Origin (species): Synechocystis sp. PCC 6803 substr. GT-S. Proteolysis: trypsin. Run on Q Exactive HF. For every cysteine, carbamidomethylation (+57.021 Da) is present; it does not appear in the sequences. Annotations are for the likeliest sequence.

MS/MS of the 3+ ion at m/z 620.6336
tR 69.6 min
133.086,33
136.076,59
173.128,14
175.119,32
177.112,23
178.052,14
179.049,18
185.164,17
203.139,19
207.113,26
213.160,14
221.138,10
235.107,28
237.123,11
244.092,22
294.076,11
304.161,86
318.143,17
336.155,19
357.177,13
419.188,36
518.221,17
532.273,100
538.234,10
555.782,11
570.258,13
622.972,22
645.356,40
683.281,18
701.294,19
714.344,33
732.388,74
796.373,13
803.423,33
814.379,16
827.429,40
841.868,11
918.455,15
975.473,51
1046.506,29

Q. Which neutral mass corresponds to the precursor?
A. (m/z − 1.00728) × 3 = 1858.879 Da.

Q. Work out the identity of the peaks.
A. 175.119: y1 +R; 304.161: y2 +E; 419.188: y3 +D; 532.273: y4 +L; 645.356: y5 +I; 732.388: y6 +S; 803.423: y7 +A; 918.455: y8 +D; 975.473: y9 +G; 1046.506: y10 +A; 235.107: b2 +YA; 336.155: b3 +T; 570.258: b5 +YA; 701.294: b6 +M; 814.379: b7 +L; 318.143: b3-H2O; 683.281: b6-H2O; 796.373: b7-H2O; 207.113: a2; 244.092: int AGD; 357.177: int LAGD; 136.076: immonium Y

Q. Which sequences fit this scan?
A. YATYAMLAGDASILDER
Match confidence: 99%

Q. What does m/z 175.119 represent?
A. m/z 175.119 represents y1, namely the last residue (R), charge 1+.

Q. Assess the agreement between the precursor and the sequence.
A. We calculate m/z 620.6330, so the error is +1.0 ppm.